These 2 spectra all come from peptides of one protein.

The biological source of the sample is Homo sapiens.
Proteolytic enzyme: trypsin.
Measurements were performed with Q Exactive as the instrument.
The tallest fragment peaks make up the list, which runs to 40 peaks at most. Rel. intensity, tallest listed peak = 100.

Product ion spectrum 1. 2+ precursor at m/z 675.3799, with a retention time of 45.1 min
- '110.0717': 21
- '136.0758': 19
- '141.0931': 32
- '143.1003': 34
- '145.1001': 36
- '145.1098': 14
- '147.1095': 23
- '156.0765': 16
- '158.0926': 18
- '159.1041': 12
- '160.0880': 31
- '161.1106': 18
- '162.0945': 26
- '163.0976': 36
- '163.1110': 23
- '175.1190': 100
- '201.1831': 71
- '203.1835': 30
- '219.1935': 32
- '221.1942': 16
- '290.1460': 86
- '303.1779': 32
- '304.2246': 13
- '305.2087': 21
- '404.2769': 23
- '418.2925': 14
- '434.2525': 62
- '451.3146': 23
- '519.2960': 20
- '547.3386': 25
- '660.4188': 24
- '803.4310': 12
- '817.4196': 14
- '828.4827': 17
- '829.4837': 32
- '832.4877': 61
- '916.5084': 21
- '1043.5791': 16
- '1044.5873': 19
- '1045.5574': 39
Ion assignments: 175.1190 (y1), 290.1460 (y2), 803.4310 (y7), 916.5084 (y8), 434.2525 (b1), 547.3386 (b2), 660.4188 (b3), 158.0926 (y1-NH3)
Proposed peptide: (itraq8)-Q(deam)LLLTADDR 0.99

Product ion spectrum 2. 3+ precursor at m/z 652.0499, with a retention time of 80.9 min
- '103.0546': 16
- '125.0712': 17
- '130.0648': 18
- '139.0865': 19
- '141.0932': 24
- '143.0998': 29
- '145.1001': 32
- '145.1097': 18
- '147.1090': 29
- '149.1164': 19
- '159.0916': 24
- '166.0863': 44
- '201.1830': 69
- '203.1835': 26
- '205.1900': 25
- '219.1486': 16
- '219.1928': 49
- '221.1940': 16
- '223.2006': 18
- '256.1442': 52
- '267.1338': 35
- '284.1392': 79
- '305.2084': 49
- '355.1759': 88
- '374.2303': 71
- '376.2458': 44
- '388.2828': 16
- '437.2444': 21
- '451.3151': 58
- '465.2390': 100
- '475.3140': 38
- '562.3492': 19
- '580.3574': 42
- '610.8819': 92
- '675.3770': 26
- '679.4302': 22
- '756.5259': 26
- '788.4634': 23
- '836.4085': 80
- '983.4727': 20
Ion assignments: 166.0863 (y1), 267.1338 (y2), 465.2390 (b1), 675.3770 (b3), 788.4634 (b4), 610.8819 (b5 2+), 437.2444 (a1), 355.1759 (internal PWA), 756.5259 (internal PLLK(itraq8)), 159.0916 (imm. W)
Proposed peptide: (itraq8)-C(cam)PLLK(itraq8)PWALTF 0.99

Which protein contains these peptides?
Fructose-bisphosphate aldolase A (ALDOA, P04075).

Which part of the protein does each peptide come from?
QLLLTADDR (61-69), CPLLKPWALTF (290-300).

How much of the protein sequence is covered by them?
20 of the 364 residues, or 5%.